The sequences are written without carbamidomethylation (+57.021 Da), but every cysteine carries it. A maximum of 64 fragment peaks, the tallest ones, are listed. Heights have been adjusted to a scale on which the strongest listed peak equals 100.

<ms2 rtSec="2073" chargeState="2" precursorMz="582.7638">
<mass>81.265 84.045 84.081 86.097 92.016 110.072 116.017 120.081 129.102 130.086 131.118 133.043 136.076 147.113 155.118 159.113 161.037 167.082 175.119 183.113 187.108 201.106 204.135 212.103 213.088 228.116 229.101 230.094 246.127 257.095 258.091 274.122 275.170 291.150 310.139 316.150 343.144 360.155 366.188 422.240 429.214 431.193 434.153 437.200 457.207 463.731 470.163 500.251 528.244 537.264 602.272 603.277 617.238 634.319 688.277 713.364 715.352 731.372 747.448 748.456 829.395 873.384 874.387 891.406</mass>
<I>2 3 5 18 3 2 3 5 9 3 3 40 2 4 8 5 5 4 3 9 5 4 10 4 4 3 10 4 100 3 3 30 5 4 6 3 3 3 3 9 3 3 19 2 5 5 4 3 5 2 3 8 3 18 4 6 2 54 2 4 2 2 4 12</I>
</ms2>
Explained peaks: 147.113 (y(1) +K), 204.135 (y(2) +G), 275.170 (y(3) +A), 422.240 (y(4) +F), 537.264 (y(5) +D), 634.319 (y(6) +P), 731.372 (y(7) +P), 366.188 (y(7)^2), 891.406 (y(8) +C), 274.122 (b(2) +CL), 434.153 (b(3) +C), 129.102 (y(1)-H2O), 130.086 (y(1)-NH3), 187.108 (y(2)-NH3), 713.364 (y(7)-H2O), 873.384 (y(8)-H2O), 437.200 (y(8)-H2O^2), 133.043 (a(1)), 246.127 (a(2)), 213.088 (int(PD)), 230.094 (int(CP-CO)), 258.091 (int(CP)), 310.139 (int(PPD)), 360.155 (int(PDF)), 431.193 (int(PDFA)), 457.207 (int(PPDF)), 528.244 (int(PPDFA)), 84.081 (Imm-K-NH3), 86.097 (Imm-L/I), 120.081 (Imm-F)
Likeliest peptide: CLCPPDFAGK (99%)
PTMs: only the fixed ones
Formula: C50H77N13O15S2
Precursor error: +2.3 ppm
Intensity explained: 75%
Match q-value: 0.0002
Residues the ladder does not order: C1-L2

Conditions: Derived from Sus scrofa domesticus. Porcine hearts decellularized and processed to ECM hydrogel; bottom-up proteomics digestion; LC-MS/MS on Q Exactive HF. Sample conditions: material: decellularized heart extracellular matrix hydrogel. Digested with trypsin. Instrument = Q Exactive HF; fragmentation = HCD.